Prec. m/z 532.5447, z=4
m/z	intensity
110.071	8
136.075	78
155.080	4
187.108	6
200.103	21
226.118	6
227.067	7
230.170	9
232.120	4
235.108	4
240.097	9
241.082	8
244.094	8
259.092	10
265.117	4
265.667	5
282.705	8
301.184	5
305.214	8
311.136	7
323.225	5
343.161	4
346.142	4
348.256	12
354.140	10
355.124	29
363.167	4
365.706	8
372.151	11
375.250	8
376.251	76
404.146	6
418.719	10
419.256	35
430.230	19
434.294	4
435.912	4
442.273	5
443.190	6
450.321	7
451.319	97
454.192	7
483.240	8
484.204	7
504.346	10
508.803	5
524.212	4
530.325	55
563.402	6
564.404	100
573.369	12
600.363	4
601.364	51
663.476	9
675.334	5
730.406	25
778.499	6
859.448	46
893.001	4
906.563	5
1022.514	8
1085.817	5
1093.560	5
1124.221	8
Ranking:
1) (tmtpro)-APGAEEYAQQDVLK(tmtpro)	99%
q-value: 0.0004 | Taxon: Homo sapiens
Peak labels:
136.075 Y immonium
155.080 int. PG
200.103 int. AQ
226.118 int. PGA
235.108 int. YA
241.082 int. EE-H2O
244.094 int. QD
259.092 int. EE
282.705 y2(2+)
305.214 cleaved tag
343.161 int. QDV
348.256 a1
363.167 int. YAQ
372.151 int. QQD
376.251 b1
434.294 y1-NH3
443.190 int. AQQD
451.319 y1
484.204 int. PGAEE
508.803 y6-H2O(2+)
530.325 b3
564.404 y2
573.369 a4
601.364 b4
663.476 y3
730.406 b5
778.499 y4
859.448 b6
906.563 y5
1022.514 b7
1093.560 b8

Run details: The sample was obtained from Homo sapiens. Protease: trypsin. Instrument: Orbitrap Astral (fragmentation by HCD).